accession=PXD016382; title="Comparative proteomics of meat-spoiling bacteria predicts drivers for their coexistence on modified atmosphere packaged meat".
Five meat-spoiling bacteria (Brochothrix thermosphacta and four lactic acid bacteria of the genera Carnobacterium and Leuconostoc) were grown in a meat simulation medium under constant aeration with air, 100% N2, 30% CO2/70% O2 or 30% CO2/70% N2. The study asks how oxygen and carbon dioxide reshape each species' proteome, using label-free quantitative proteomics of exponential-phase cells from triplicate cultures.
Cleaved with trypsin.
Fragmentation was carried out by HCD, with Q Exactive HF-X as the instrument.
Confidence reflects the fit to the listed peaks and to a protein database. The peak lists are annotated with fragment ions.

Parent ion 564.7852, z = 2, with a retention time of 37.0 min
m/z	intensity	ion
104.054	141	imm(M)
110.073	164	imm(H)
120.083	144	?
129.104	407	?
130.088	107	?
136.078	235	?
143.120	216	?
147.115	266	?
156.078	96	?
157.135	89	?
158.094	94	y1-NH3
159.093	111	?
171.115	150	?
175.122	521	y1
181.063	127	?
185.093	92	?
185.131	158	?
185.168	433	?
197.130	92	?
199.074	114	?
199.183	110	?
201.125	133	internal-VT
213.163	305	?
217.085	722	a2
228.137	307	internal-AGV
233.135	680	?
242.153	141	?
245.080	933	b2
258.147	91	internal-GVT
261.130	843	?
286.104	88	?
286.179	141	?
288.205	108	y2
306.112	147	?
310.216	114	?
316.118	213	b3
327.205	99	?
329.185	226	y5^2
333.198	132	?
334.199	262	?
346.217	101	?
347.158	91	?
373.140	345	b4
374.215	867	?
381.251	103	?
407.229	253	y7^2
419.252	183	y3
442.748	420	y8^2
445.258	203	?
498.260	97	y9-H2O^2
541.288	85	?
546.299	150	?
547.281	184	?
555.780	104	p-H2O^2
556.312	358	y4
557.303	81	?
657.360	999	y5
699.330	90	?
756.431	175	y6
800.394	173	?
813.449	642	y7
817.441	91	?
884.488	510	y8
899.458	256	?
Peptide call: DEAGVTHMLR (99%)
Modified residues: none | Calculated monoisotopic mass: 1127.5393 Da | Precursor mass error: +14.6 ppm | Matched intensity: 48% | Cleavages seen: 8 of 9 | From protein: tRNA-specific 2-thiouridylase MnmA (mnmA, A0AAW9K9J1) | Position in protein: 140-149 | Measured neutral mass: 1127.556 Da | Residues the ladder does not order: D1-E2